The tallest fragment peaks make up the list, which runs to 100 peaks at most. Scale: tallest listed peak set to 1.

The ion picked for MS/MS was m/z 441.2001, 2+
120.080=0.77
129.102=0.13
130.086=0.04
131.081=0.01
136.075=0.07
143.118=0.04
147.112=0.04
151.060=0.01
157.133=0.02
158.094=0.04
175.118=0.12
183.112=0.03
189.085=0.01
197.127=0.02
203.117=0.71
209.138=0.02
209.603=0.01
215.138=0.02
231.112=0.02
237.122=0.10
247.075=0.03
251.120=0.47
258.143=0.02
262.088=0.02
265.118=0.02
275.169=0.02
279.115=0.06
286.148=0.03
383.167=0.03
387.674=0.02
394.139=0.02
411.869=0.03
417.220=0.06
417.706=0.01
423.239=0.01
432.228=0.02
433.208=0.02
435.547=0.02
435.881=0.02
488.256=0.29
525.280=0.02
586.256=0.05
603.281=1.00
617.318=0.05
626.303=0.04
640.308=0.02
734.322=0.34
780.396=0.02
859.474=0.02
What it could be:
1. FMDANQR | near certain, 99%
Precursor mass error: -0.6 ppm | Bond coverage: 5 of 6 | Protein's organism: Caenorhabditis elegans | Neutral mass: 880.386 Da | Stretches of unproven order: N5-Q6
Peak labels:
- Imm-F, 120.080
- y1, 175.118
- int. MD, 247.075
- a2, 251.120
- b2, 279.115
- y2-NH3, 286.148
- b3, 394.139
- y3, 417.220
- y4, 488.256
- y5-NH3, 586.256
- y5, 603.281
- y6, 734.322

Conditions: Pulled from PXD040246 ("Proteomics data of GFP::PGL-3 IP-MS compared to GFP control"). Sample origin: Caenorhabditis elegans. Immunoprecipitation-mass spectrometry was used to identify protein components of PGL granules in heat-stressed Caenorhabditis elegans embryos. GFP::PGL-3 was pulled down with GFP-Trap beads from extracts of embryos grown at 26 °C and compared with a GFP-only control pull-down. Sample conditions: material: embryos; treatment: heat stress (26 °C); extract: GFP-Trap immunoprecipitation. Protease for the digest: trypsin. MS instrument: Orbitrap Exploris 480 | fragmentation: HCD.